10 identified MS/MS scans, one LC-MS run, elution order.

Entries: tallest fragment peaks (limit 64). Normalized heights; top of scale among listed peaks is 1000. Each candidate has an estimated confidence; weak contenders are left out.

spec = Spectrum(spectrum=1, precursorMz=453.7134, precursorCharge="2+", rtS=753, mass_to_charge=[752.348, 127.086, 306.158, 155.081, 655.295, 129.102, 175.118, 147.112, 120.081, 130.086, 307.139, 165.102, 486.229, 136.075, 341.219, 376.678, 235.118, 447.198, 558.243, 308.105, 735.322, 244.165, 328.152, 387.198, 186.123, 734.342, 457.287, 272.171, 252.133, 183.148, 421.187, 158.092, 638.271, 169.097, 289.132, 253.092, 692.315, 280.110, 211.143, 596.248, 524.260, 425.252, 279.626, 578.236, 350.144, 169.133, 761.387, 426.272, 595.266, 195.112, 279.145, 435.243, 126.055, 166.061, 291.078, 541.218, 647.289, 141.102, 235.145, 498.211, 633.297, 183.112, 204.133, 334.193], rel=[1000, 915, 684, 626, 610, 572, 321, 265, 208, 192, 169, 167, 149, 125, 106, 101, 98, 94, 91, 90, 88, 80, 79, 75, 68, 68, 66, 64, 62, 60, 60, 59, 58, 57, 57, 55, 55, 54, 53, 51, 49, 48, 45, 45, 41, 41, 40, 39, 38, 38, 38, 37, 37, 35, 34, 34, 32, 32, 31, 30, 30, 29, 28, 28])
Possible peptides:
  GPPPHDMR (99%)
Peak identities: 175.118 y1, 306.158 y2, 421.187 y3, 558.243 y4, 279.626 y4++, 655.295 y5, 328.152 y5++, 752.348 y6, 376.678 y6++, 155.081 b2, 252.133 b3, 158.092 y1-NH3, 289.132 y2-NH3, 541.218 y4-NH3, 638.271 y5-NH3, 734.342 y6-H2O, 735.322 y6-NH3, 127.086 a2, 195.112 int PP, 235.118 int PH, 253.092 int HD, 350.144 int PHD, 447.198 int PPHD, 578.236 int PPHDM

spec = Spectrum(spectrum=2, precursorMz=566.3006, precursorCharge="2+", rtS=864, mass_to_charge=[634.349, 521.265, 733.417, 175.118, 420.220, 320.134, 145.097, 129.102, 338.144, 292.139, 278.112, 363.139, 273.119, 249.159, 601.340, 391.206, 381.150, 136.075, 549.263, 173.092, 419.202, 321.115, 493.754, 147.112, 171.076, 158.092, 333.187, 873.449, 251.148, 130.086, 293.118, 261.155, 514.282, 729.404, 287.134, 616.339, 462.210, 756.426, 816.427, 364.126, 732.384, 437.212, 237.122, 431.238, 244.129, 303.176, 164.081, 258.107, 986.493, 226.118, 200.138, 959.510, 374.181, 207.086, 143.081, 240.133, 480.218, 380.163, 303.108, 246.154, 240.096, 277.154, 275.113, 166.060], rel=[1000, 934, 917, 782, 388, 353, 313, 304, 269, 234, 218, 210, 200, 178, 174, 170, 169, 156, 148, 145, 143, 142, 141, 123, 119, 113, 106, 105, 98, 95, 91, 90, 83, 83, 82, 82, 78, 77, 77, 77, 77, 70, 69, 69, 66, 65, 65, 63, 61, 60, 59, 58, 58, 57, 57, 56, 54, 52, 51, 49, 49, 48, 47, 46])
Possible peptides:
  TANLDKEVNK (90%)
Peak identities: 147.112 y1, 261.155 y2, 732.384 y6, 959.510 y8, 173.092 b2, 287.134 b3, 129.102 y1-H2O, 130.086 y1-NH3, 244.129 y2-NH3, 145.097 a2

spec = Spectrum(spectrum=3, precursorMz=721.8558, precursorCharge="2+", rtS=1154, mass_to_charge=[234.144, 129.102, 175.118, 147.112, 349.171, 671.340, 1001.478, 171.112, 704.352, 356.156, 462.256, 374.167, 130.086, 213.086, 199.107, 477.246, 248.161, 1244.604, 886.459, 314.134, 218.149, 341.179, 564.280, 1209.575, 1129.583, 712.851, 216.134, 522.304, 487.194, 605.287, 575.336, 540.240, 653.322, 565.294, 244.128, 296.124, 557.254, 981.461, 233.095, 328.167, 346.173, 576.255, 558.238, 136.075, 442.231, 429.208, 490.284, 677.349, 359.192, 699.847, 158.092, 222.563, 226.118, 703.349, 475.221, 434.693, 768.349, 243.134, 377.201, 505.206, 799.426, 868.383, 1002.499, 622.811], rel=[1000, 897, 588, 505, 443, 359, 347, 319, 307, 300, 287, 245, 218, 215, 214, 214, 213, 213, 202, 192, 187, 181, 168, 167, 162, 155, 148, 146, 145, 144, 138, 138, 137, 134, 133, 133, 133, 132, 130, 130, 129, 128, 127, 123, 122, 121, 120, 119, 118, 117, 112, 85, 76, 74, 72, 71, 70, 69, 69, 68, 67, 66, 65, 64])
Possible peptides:
  TPDKDSSHLLDSK (99%)
Peak identities: 147.112 y1, 234.144 y2, 349.171 y3, 462.256 y4, 575.336 y5, 799.426 y7, 886.459 y8, 1001.478 y9, 1129.583 y10, 565.294 y10++, 1244.604 y11, 622.811 y11++, 671.340 y12++, 199.107 b2, 314.134 b3, 442.231 b4, 557.254 b5, 868.383 b8, 434.693 b8++, 981.461 b9, 1209.575 b11, 605.287 b11++, 129.102 y1-H2O, 130.086 y1-NH3, 216.134 y2-H2O, 296.124 b3-H2O, 171.112 a2, 712.851 parent-H2O++, 213.086 int PD, 244.128 int DK, 341.179 int PDK

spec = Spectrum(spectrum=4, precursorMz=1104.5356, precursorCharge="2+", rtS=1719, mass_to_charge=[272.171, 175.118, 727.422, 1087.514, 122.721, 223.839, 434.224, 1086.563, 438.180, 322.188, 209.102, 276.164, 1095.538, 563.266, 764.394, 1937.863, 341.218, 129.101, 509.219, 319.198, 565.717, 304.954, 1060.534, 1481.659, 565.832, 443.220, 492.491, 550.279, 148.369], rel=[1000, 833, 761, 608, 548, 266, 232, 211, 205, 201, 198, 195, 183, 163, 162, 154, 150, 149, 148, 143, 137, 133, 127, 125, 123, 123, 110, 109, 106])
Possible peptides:
  AHLNNITSSGGEQGDGLREPR (90%)
Peak identities: 175.118 y1, 272.171 y2, 727.422 y6, 209.102 b2, 322.188 b3, 550.279 b5, 764.394 b7, 1481.659 b15, 1095.538 parent-H2O++

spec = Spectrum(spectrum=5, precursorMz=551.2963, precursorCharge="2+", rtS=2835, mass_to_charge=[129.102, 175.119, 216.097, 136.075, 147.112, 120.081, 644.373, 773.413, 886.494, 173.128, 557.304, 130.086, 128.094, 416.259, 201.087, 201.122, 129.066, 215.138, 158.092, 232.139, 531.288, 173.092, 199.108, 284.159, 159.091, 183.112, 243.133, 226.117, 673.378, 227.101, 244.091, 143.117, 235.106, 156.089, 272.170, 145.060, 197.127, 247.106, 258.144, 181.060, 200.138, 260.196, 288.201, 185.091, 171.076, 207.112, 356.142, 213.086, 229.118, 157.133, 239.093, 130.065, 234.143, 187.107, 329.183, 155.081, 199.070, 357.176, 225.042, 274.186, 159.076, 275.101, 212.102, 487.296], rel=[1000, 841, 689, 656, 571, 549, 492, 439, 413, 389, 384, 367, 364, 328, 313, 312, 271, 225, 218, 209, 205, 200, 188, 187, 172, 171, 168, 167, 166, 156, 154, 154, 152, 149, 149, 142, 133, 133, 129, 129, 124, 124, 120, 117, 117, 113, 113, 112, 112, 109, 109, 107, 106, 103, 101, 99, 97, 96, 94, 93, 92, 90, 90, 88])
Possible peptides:
  TNLEIDQLR (99%)
Peak identities: 175.119 y1, 288.201 y2, 416.259 y3, 531.288 y4, 644.373 y5, 773.413 y6, 886.494 y7, 216.097 b2, 329.183 b3, 158.092 y1-NH3, 199.070 b2-NH3, 357.176 int NLE

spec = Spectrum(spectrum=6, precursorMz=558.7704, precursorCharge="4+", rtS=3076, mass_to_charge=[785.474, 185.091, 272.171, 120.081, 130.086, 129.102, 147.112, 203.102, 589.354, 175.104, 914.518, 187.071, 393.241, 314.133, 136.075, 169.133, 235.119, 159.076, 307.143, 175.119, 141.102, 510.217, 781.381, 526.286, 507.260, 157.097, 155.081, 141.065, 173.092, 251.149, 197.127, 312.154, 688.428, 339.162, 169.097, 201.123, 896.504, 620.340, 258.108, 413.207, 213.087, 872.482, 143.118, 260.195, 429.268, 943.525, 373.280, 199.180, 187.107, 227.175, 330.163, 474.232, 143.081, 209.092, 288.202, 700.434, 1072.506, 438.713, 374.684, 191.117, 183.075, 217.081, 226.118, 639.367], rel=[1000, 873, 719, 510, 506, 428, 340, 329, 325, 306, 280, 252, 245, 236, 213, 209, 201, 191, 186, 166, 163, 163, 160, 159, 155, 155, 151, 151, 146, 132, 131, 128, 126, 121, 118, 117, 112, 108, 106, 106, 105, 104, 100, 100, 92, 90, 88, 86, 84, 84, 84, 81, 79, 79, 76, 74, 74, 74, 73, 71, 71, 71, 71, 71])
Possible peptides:
  APVDIHDAQAAAADEHLSIC(cam)K (90%)
Peak identities: 147.112 y1, 307.143 y2, 507.260 y4, 620.340 y5, 1072.506 y9, 169.097 b2, 374.684 b7++, 474.232 b9++, 129.102 y1-H2O, 130.086 y1-NH3, 141.102 a2

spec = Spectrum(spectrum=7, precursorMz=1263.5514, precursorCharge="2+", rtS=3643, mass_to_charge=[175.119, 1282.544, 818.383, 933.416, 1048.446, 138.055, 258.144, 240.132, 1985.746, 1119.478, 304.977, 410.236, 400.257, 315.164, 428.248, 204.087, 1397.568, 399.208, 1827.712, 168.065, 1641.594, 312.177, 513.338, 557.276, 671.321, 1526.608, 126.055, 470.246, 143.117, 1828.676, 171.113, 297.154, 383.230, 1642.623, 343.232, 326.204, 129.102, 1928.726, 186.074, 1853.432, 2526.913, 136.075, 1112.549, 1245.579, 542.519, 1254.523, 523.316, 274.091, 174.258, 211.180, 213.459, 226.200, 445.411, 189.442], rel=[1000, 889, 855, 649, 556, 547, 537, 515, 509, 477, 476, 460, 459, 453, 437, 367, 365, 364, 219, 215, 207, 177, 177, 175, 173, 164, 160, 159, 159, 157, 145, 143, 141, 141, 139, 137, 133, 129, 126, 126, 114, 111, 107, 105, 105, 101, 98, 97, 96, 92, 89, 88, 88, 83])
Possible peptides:
  IGSLGLGTGEDEDYADDFNSASHR (99%)
Peak identities: 175.119 y1, 312.177 y2, 399.208 y3, 470.246 y4, 557.276 y5, 671.321 y6, 818.383 y7, 933.416 y8, 1048.446 y9, 1119.478 y10, 1282.544 y11, 1397.568 y12, 1526.608 y13, 1827.712 y16, 1928.726 y17, 1985.746 y18, 171.113 b2, 258.144 b3, 428.248 b5, 240.132 b3-H2O, 410.236 b5-H2O, 523.316 b6-H2O, 143.117 a2, 400.257 a5, 315.164 int GSLG, 136.075 imm(Y)

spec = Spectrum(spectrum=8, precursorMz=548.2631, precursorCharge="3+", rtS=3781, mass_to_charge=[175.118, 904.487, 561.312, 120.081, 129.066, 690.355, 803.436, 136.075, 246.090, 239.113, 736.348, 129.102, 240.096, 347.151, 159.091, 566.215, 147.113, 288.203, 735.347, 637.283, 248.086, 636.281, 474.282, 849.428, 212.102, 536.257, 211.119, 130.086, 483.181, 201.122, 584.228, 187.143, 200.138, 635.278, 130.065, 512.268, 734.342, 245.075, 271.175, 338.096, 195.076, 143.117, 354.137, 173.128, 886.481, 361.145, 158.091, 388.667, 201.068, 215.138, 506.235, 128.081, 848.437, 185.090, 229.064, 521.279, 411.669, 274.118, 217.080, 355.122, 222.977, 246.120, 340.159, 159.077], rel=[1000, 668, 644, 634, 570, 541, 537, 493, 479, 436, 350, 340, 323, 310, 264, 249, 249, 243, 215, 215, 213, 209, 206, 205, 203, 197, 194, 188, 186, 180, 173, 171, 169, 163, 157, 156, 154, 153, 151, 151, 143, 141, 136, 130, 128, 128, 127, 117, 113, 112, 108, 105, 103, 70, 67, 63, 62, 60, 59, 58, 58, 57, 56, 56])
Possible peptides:
  QQDETHTLESWLR (99%)
Peak identities: 175.118 y1, 288.203 y2, 474.282 y3, 561.312 y4, 690.355 y5, 803.436 y6, 904.487 y7, 521.279 y8++, 158.091 y1-NH3, 271.175 y2-NH3, 886.481 y7-H2O, 512.268 y8-H2O++, 239.113 b2-H2O, 240.096 b2-NH3, 354.137 b3-H2O, 355.122 b3-NH3, 483.181 b4-H2O, 584.228 b5-H2O, 361.145 b6-H2O++, 411.669 b7-H2O++, 187.143 int TL-CO, 215.138 int TL, 217.080 int ES, 245.075 int DE, 274.118 int SW, 340.159 int THT, 159.091 imm(W)

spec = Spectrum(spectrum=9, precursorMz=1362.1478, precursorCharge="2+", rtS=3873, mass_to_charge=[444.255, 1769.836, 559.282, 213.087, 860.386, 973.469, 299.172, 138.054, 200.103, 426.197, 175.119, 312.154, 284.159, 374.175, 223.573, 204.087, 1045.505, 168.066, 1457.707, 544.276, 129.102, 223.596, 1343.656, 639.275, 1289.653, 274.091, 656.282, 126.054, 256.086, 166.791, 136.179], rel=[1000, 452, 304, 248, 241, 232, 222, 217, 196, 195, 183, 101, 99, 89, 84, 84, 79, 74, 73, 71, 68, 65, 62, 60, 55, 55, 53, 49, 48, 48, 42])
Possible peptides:
  QAVPDVNTEPSQNEQIIWDDPTAR (90%)
Peak identities: 175.119 y1, 444.255 y4, 559.282 y5, 860.386 y7, 973.469 y8, 1343.656 y11, 1457.707 y12, 1769.836 y15, 200.103 b2, 299.172 b3, 213.087 int PD, 312.154 int VPD, 426.197 int PDVN

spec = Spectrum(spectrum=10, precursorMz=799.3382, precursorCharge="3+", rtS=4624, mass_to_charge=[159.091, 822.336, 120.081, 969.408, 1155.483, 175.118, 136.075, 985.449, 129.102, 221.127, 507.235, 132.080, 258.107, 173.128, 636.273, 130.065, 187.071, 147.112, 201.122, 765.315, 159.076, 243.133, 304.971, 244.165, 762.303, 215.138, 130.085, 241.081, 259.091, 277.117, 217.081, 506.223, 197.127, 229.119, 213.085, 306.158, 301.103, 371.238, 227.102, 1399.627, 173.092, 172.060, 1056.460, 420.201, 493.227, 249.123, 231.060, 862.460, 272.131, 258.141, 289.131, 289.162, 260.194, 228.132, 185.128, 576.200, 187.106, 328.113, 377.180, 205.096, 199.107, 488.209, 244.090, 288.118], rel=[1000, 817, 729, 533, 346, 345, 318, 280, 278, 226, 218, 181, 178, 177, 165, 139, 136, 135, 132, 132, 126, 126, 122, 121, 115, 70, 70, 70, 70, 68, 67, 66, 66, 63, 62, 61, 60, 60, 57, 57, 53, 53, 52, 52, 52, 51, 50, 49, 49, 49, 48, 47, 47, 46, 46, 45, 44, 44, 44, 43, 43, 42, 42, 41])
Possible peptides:
  TFQEYGDTGEIWFGEESMNR (99%)
Peak identities: 175.118 y1, 289.162 y2, 420.201 y3, 507.235 y4, 636.273 y5, 765.315 y6, 822.336 y7, 969.408 y8, 1155.483 y9, 249.123 b2, 377.180 b3, 506.223 b4, 272.131 y2-NH3, 488.209 b4-H2O, 221.127 a2, 159.076 int TG, 187.071 int GE, 205.096 int FG, 215.138 int EI-CO, 217.081 int DT, 241.081 int EE-H2O, 243.133 int EI, 258.107 int QE, 259.091 int EE, 288.118 int TGE, 120.081 imm(F), 136.075 imm(Y), 159.091 imm(W)

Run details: Species: Mus musculus. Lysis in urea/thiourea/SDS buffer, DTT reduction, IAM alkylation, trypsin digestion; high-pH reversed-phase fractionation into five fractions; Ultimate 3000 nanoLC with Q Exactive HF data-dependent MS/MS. Sample conditions: material: male germ cells; fraction: fraction 1. Proteolysis: trypsin. Setup: Q Exactive HF, HCD.